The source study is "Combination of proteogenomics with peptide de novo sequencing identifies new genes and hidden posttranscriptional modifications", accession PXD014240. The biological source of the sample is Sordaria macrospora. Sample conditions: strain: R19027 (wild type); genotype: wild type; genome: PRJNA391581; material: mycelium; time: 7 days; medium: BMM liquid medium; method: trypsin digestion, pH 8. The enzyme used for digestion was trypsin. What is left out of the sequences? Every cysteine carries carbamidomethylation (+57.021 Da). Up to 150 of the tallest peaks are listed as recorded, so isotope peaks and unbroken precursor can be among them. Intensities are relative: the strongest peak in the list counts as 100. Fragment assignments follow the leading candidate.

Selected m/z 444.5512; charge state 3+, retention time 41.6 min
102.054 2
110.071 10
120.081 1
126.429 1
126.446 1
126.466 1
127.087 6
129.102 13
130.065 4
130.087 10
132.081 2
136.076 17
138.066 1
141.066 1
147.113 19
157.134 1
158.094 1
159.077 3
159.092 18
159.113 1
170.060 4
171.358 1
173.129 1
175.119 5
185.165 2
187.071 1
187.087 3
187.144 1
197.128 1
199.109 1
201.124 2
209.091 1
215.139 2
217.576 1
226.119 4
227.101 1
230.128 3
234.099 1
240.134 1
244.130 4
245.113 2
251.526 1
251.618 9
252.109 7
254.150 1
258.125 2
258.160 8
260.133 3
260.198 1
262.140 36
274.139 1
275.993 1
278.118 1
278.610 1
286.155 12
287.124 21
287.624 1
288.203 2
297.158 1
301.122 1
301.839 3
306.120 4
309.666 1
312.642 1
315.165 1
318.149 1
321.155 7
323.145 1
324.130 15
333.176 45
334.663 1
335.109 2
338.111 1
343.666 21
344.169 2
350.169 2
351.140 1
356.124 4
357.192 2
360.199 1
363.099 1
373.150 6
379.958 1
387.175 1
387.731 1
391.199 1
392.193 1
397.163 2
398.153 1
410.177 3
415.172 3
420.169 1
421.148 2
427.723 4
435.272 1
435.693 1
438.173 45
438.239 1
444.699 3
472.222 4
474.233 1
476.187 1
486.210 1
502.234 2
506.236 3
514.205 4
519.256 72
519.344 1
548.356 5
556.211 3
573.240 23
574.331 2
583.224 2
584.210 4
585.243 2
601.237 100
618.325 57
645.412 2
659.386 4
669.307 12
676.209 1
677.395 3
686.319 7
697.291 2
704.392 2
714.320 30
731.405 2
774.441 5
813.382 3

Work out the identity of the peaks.
147.113: y1+ +K; 262.140: y2+ +D; 333.176: y3+ +A; 519.256: y4+ +W; 260.133: y4++; 618.325: y5+ +V; 309.666: y5++; 731.405: y6+ +I; 187.071: b2+ +DA; 324.130: b3+ +H; 438.173: b4+ +N; 601.237: b5+ +Y; 301.122: b5++; 714.320: b6+ +I; 813.382: b7+ +V; 129.102: y1-H2O+; 130.087: y1-NH3+; 244.130: y2-H2O+; 245.113: y2-NH3+; 315.165: y3-H2O+; 502.234: y4-NH3+; 251.618: y4-NH3++; 306.120: b3-H2O+; 421.148: b4-NH3+; 583.224: b5-H2O+; 584.210: b5-NH3+; 697.291: b6-NH3+; 159.077: a2+; 410.177: a4+; 573.240: a5+; 230.128: WA-CO internal; 252.109: HN internal; 258.125: WA internal; 258.160: VW-CO internal; 286.155: VW internal; 323.145: AHN internal; 357.192: VWA internal; 373.150: WAD internal; 391.199: NYI internal; 415.172: HNY internal; 472.222: VWAD internal; 486.210: AHNY internal; 110.071: Imm-H; 136.076: Imm-Y; 159.092: Imm-W

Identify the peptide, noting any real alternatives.
1. DAHNYIVWADK - 99%

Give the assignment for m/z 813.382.
m/z 813.382 = b7+; the first 7 residues (DAHNYIV), charge 1+.

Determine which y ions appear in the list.
y1, y2, y3, y4, y5 and y6.